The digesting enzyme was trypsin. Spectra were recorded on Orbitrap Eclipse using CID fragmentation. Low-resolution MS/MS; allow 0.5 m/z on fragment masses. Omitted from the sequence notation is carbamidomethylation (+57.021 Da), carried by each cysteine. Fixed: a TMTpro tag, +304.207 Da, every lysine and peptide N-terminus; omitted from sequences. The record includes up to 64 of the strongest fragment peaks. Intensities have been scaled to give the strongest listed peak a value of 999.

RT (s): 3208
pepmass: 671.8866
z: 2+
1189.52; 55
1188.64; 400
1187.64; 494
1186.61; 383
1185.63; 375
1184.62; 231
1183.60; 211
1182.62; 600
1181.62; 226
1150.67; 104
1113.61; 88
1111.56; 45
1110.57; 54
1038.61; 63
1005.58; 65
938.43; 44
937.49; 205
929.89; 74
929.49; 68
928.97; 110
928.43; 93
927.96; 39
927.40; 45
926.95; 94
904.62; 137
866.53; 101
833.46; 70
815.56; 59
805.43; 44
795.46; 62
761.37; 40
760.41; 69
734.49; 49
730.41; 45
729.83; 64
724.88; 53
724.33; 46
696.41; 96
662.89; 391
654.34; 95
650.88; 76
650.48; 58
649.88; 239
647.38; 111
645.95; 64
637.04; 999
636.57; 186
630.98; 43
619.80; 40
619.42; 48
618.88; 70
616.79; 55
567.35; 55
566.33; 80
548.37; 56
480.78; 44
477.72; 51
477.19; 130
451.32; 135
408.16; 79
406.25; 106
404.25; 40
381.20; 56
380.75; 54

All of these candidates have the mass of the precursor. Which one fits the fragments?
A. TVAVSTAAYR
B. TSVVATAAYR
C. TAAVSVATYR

Choose C, TAAVSVATYR. The matched b and y ions number 3 for A, 3 for B and 12 for C.

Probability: 99%
Fragment matches: 696.41 y6+ | 795.46 y7+ | 866.53 y8+ | 937.49 y9+ | 406.25 b1+ | 477.19 b2+ | 548.37 b3+ | 647.38 b4+ | 734.49 b5+ | 833.46 b6+ | 904.62 b7+ | 1005.58 b8+ | 815.56 b6-H2O+ | 1150.67 b9-H2O+ | 619.42 a4+ | 662.89 parent-H2O++ | 938.43 y9+ iso1